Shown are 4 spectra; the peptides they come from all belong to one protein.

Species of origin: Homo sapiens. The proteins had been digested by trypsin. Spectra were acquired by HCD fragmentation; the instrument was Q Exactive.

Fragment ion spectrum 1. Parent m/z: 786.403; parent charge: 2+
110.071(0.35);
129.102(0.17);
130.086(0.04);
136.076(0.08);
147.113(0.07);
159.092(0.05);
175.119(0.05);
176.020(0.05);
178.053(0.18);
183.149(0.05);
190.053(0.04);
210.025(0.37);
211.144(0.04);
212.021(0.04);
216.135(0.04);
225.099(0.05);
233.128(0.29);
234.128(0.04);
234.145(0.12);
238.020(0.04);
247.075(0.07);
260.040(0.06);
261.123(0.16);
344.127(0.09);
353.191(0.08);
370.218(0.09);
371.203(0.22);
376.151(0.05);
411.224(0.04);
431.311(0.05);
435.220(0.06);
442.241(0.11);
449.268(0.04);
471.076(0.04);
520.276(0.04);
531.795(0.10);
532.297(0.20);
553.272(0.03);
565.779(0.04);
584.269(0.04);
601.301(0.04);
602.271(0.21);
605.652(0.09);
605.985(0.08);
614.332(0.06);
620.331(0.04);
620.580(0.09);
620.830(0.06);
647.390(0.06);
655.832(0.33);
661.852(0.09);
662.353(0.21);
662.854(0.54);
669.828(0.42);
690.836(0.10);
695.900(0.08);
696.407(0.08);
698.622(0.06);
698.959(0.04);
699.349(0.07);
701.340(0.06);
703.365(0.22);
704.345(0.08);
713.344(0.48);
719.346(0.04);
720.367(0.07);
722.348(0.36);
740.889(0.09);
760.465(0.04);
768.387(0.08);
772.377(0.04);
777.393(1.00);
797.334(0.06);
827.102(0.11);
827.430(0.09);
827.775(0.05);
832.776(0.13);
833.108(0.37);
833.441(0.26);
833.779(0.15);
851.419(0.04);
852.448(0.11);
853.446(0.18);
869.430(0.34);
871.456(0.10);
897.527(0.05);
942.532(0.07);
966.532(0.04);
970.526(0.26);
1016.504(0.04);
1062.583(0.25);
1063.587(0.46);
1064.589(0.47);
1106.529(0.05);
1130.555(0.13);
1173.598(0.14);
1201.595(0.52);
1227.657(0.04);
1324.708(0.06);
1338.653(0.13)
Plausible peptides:
- VGGRWFPAVC(+57.02)AHSK | probable
Fragment annotation:
m/z 147.113: y1
m/z 234.145: y2
m/z 371.203: y3
m/z 442.241: y4
m/z 602.271: y5
m/z 701.340: y6
m/z 772.377: y7
m/z 869.430: y8
m/z 435.220: y8^2
m/z 1016.504: y9
m/z 370.218: b4
m/z 703.365: b6
m/z 871.456: b8
m/z 970.526: b9
m/z 1130.555: b10
m/z 565.779: b10^2
m/z 1201.595: b11
m/z 601.301: b11^2
m/z 1338.653: b12
m/z 669.828: b12^2
m/z 713.344: b13^2
m/z 130.086: y1-NH3
m/z 216.135: y2-H2O
m/z 851.419: y8-H2O
m/z 699.349: y12-H2O^2
m/z 353.191: b4-NH3
m/z 853.446: b8-H2O
m/z 704.345: b13-H2O^2
m/z 129.102: a2
m/z 942.532: a9
m/z 1173.598: a11
m/z 777.393: precursor-H2O^2
m/z 225.099: int(HS)
m/z 110.071: imm(H)
m/z 159.092: imm(W)

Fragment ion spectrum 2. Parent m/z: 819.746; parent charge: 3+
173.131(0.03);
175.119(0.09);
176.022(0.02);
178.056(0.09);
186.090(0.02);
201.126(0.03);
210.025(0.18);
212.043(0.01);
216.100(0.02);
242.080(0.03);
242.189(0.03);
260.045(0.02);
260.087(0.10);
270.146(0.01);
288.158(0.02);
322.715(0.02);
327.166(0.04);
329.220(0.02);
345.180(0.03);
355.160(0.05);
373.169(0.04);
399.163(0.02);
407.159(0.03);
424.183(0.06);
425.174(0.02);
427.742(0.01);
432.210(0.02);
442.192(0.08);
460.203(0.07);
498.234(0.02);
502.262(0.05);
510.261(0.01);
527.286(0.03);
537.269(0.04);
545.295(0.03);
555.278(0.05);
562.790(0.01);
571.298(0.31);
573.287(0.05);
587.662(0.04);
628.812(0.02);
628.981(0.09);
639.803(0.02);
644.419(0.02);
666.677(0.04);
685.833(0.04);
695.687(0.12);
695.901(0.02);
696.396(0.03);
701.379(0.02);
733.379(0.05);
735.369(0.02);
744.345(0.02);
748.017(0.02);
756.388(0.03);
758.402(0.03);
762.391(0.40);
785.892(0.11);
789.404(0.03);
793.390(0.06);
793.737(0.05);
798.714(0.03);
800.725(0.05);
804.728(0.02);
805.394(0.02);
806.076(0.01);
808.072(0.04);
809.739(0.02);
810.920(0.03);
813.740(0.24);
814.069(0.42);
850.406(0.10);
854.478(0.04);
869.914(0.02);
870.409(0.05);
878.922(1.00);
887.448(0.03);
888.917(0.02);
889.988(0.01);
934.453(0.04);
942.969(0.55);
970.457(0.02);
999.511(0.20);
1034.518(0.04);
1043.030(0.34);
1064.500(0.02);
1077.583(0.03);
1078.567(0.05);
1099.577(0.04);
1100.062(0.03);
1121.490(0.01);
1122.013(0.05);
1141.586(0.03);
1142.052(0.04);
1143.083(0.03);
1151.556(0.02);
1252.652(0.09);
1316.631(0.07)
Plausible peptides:
- GDSLSLKGETVNDC(+57.02)HAEIISRR | confident
Fragment annotation:
m/z 175.119: y1
m/z 644.419: y5
m/z 322.715: y5^2
m/z 1141.586: y9
m/z 571.298: y9^2
m/z 628.812: y10^2
m/z 685.833: y11^2
m/z 735.369: y12^2
m/z 785.892: y13^2
m/z 850.406: y14^2
m/z 878.922: y15^2
m/z 942.969: y16^2
m/z 999.511: y17^2
m/z 1043.030: y18^2
m/z 1099.577: y19^2
m/z 733.379: y19^3
m/z 1143.083: y20^2
m/z 762.391: y20^3
m/z 260.087: b3
m/z 373.169: b4
m/z 460.203: b5
m/z 573.287: b6
m/z 701.379: b7
m/z 758.402: b8
m/z 887.448: b9
m/z 1316.631: b13
m/z 1142.052: b21^2
m/z 562.790: y9-NH3^2
m/z 869.914: y15-H2O^2
m/z 934.453: y16-NH3^2
m/z 1034.518: y18-NH3^2
m/z 242.080: b3-H2O
m/z 355.160: b4-H2O
m/z 442.192: b5-H2O
m/z 555.278: b6-H2O
m/z 432.210: a5
m/z 545.295: a6
m/z 813.740: precursor-H2O^3
m/z 814.069: precursor-NH3^3
m/z 329.220: int(SLK)

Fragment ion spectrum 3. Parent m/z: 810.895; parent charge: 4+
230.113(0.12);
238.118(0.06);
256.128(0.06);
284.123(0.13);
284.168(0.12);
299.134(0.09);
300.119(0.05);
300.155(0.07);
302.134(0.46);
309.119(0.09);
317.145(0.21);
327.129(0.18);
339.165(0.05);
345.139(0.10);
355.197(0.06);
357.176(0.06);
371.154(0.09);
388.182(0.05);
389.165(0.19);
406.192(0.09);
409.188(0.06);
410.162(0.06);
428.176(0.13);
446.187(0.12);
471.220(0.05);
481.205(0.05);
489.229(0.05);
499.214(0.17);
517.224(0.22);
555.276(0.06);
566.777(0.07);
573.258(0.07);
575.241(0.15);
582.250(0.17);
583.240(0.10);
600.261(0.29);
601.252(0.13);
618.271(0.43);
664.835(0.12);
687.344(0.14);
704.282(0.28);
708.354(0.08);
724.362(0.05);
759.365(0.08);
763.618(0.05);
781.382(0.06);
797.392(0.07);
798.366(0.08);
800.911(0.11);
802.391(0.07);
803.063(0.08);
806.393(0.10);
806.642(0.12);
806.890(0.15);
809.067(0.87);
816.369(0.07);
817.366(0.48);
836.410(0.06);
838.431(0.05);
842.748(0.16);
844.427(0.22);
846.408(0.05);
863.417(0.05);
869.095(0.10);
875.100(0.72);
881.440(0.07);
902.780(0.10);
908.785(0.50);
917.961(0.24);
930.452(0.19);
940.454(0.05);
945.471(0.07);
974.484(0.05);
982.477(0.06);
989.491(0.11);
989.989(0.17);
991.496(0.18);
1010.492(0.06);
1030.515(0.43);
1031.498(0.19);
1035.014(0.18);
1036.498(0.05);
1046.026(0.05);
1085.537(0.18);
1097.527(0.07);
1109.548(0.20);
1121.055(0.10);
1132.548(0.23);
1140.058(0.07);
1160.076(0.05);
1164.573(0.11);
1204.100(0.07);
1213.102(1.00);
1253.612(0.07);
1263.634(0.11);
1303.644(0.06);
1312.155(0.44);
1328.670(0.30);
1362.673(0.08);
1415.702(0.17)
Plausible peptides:
- TAESQTPTPSATSFFSGKSPVTTLLEC(+57.02)MHK | confident
Fragment annotation:
m/z 284.168: y2
m/z 575.241: y4
m/z 704.282: y5
m/z 817.366: y6
m/z 409.188: y6^2
m/z 930.452: y7
m/z 1031.498: y8
m/z 1132.548: y9
m/z 566.777: y9^2
m/z 1328.670: y11
m/z 664.835: y11^2
m/z 1415.702: y12
m/z 708.354: y12^2
m/z 800.911: y14^2
m/z 844.427: y15^2
m/z 917.961: y16^2
m/z 991.496: y17^2
m/z 1035.014: y18^2
m/z 1085.537: y19^2
m/z 1121.055: y20^2
m/z 1164.573: y21^2
m/z 1213.102: y22^2
m/z 809.067: y22^3
m/z 842.748: y23^3
m/z 1312.155: y24^2
m/z 875.100: y24^3
m/z 1362.673: y25^2
m/z 908.785: y25^3
m/z 302.134: b3
m/z 389.165: b4
m/z 517.224: b5
m/z 618.271: b6
m/z 816.369: b8
m/z 1303.644: y24-NH3^2
m/z 284.123: b3-H2O
m/z 371.154: b4-H2O
m/z 499.214: b5-H2O
m/z 600.261: b6-H2O
m/z 601.252: b6-NH3
m/z 798.366: b8-H2O
m/z 489.229: a5
m/z 806.393: precursor-H2O^4
m/z 806.642: precursor-NH3^4
m/z 230.113: int(QT)
m/z 238.118: int(PSA-H2O)
m/z 256.128: int(PSA)
m/z 299.134: int(SQT-H2O)
m/z 300.155: int(TPT)
m/z 317.145: int(SQT)
m/z 327.129: int(ESQ-H2O)
m/z 345.139: int(ESQ)
m/z 357.176: int(TPSA)
m/z 446.187: int(ESQT)
m/z 555.276: int(PTPSAT)
m/z 806.890: precursor-NH3^4 13C

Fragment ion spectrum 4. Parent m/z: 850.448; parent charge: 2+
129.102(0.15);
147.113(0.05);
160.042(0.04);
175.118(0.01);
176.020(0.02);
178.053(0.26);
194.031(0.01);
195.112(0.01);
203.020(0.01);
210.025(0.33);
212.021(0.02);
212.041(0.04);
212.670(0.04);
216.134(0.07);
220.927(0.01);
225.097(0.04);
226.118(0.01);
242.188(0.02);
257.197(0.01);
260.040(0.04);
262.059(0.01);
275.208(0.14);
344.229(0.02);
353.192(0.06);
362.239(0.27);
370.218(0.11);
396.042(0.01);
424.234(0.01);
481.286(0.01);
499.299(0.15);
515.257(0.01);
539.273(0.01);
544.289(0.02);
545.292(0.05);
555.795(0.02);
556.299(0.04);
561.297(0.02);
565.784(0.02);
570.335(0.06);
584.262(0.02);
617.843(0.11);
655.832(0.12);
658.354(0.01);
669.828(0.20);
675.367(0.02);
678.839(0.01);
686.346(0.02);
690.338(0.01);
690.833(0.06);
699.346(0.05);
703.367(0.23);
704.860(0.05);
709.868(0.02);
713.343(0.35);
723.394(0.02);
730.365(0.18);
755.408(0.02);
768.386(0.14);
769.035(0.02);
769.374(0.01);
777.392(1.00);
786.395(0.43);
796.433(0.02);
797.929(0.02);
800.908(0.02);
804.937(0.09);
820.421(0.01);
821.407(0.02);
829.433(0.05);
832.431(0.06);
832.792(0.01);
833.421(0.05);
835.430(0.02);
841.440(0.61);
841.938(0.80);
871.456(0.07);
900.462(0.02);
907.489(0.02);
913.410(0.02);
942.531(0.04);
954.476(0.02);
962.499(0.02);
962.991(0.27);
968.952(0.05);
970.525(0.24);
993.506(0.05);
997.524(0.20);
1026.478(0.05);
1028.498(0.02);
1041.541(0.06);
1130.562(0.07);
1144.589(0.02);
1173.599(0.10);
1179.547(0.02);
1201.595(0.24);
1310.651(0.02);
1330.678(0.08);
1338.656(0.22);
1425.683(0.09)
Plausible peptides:
- VGGRWFPAVC(+57.02)AHSKK | confident
Fragment annotation:
m/z 147.113: y1
m/z 275.208: y2
m/z 362.239: y3
m/z 499.299: y4
m/z 570.335: y5
m/z 730.365: y6
m/z 829.433: y7
m/z 900.462: y8
m/z 997.524: y9
m/z 1144.589: y10
m/z 1330.678: y11
m/z 800.908: y14^2
m/z 370.218: b4
m/z 556.299: b5
m/z 703.367: b6
m/z 871.456: b8
m/z 970.525: b9
m/z 1130.562: b10
m/z 565.784: b10^2
m/z 1201.595: b11
m/z 1338.656: b12
m/z 669.828: b12^2
m/z 1425.683: b13
m/z 713.343: b13^2
m/z 777.392: b14^2
m/z 257.197: y2-H2O
m/z 344.229: y3-H2O
m/z 481.286: y4-H2O
m/z 353.192: b4-NH3
m/z 539.273: b5-NH3
m/z 686.346: b6-NH3
m/z 768.386: b14-H2O^2
m/z 129.102: a2
m/z 942.531: a9
m/z 1173.599: a11
m/z 1310.651: a12
m/z 841.440: precursor-H2O^2
m/z 841.938: precursor-NH3^2
m/z 216.134: int(SK)
m/z 225.097: int(HS)

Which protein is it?
Double-stranded RNA-specific adenosine deaminase (ADAR, P55265).

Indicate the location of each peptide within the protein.
TAESQTPTPSATSFFSGKSPVTTLLECMHK (596-625), VGGRWFPAVCAHSK (764-777), VGGRWFPAVCAHSKK (764-778), GDSLSLKGETVNDCHAEIISRR (896-917).

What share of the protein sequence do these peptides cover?
67 out of 1226 residues (5%).